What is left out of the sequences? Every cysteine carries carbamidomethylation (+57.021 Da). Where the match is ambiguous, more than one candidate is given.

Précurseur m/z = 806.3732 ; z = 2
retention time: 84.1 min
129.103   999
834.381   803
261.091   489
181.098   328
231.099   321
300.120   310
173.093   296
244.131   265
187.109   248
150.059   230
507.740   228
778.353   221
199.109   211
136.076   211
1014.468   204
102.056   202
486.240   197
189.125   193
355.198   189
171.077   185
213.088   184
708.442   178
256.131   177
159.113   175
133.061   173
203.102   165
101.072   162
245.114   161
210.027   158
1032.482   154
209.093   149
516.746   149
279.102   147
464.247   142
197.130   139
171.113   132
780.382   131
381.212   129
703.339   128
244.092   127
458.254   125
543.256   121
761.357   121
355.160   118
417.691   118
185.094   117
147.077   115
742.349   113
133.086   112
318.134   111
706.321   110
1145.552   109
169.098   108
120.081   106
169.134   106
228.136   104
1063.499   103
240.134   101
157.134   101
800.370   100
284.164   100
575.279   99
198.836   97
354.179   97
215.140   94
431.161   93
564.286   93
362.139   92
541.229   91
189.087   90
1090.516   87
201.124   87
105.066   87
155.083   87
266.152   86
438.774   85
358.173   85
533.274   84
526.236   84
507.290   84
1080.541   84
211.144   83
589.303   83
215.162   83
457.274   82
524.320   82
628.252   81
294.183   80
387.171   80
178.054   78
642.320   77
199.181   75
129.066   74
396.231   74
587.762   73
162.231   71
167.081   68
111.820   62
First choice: MPSAVGYQPTLSTEM (prob. 0.99)
Mods: none; Chemical formula: C69H110N16O24S2; Calculated monoisotopic mass: 1610.7320 Da; Precursor error: -0.1 ppm; Explained intensity: 28%; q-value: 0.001; Source protein: ATP synthase subunit beta, chloroplastic (atpB, P06284); Residues: 290-304; Organism: Marchantia polymorpha; Neutral mass: 1610.732 Da
What each peak is:
mz,ion
101.072,Imm-Q
102.056,Imm-E
136.076,Imm-Y
150.059,y1
228.136,internal-AVG
256.131,internal-PSA
261.091,y2-H2O
279.102,y2
355.198,internal-PSAV
362.139,y3-H2O
387.171,b4
486.240,b5
543.256,b6
575.279,internal-PSAVGY
706.321,b7
778.353,y7
834.381,b8
1014.468,b10-H2O
1032.482,b10
1145.552,b11

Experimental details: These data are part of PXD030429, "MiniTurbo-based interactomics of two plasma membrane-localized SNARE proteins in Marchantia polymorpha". This sample is of Marchantia polymorpha origin. Digestion of the proteins employed trypsin. Recorded with HCD fragmentation (instrument: Q Exactive).